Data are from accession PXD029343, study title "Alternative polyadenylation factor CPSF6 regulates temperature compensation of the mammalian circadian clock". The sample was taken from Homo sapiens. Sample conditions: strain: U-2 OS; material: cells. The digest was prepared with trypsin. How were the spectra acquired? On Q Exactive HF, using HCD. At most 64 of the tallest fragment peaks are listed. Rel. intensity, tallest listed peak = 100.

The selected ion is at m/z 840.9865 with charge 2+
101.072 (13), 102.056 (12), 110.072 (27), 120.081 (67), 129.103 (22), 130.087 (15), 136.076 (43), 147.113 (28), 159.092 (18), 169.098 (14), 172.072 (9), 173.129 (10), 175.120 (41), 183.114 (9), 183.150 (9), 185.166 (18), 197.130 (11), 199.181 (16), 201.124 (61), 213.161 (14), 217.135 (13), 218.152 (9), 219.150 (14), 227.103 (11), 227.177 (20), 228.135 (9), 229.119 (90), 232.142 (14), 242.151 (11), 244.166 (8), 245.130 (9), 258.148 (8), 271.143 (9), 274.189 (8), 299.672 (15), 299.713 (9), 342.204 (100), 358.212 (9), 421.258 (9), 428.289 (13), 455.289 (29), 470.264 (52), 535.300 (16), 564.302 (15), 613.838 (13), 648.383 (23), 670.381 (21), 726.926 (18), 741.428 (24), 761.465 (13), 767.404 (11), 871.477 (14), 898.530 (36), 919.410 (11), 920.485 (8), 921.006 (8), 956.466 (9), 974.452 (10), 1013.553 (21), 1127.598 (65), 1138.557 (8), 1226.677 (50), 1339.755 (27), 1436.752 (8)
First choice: DILLVNDHLLNFVR [probable, 90%]
Molecular formula: C77H125N21O21 | Precursor mass error: +13.4 ppm | Bond coverage: 12 of 13 | From protein: Sister chromatid cohesion protein PDS5 homolog B (PDS5B, Q9NTI5) | Measured neutral mass: 1679.958 Da | Order not shown by the fragments: D1-I2
Explained peaks:
175.120  y1 +R
274.189  y2 +V
421.258  y3 +F
535.300  y4 +N
648.383  y5 +L
761.465  y6 +L
898.530  y7 +H
1013.553  y8 +D
1127.598  y9 +N
564.302  y9 2+
1226.677  y10 +V
613.838  y10 2+
1339.755  y11 +L
670.381  y11 2+
726.926  y12 2+ +L
229.119  b2 +DI
342.204  b3 +L
455.289  b4 +L
920.485  b8
201.124  a2
185.166  int LV-CO
199.181  int IL-CO
213.161  int LV
227.177  int IL
228.135  int LN
110.072  imm H
120.081  imm F